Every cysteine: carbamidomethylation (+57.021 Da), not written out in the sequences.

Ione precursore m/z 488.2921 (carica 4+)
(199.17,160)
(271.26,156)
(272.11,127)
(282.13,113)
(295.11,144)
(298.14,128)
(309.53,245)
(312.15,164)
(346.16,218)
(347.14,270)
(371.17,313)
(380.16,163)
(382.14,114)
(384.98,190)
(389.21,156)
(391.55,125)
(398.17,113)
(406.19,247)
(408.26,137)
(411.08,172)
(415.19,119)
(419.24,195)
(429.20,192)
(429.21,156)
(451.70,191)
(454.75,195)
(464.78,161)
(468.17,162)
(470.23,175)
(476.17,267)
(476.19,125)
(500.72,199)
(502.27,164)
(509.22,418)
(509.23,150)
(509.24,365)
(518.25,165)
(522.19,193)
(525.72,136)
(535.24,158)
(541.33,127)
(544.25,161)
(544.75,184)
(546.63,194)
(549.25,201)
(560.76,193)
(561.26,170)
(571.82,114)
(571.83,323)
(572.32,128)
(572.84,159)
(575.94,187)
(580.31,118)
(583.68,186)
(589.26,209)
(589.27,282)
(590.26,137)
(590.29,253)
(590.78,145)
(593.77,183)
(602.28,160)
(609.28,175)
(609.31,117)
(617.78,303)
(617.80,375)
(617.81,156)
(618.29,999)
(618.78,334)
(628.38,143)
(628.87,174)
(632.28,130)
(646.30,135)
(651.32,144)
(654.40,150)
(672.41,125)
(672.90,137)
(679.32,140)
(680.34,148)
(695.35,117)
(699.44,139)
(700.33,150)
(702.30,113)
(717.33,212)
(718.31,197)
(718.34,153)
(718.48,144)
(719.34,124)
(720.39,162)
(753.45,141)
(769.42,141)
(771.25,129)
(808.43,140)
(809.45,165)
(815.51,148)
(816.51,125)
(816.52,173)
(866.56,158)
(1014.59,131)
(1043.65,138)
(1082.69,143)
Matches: {"VPTPNVSIVDLVVKVDKK": "99%"}
Modifications: none
Chemical formula: C89H156N22O26
Theoretical neutral mass: 1949.1561 Da
Precursor mass error: -8.6 ppm
Explained intensity: 12%
Backbone bonds with an ion: 6 of 17
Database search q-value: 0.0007
Measured neutral mass: 1949.139 Da
Residues the ladder does not order: V1-N5, D10-V12, V13-K18
Labelled peaks: 1043.65 y9+, 571.83 y10++, 628.87 y11++, 672.41 y12++, 509.22 b5+, 618.29 b12++

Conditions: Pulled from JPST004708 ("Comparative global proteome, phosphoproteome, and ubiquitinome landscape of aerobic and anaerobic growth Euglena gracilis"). Organism: Euglena gracilis. The sample: strain: NIES-48; material: cells; treatment: aerobic; medium: nitrogen-free modified Cramer-Myers medium pH 3.5; extract: K-epsilon-GG ubiquitin remnant peptide enrichment; method: timsTOF HT, 60 min gradient, DDA. Enzyme: trypsin. Expect fragment mass errors of up to 0.5 m/z.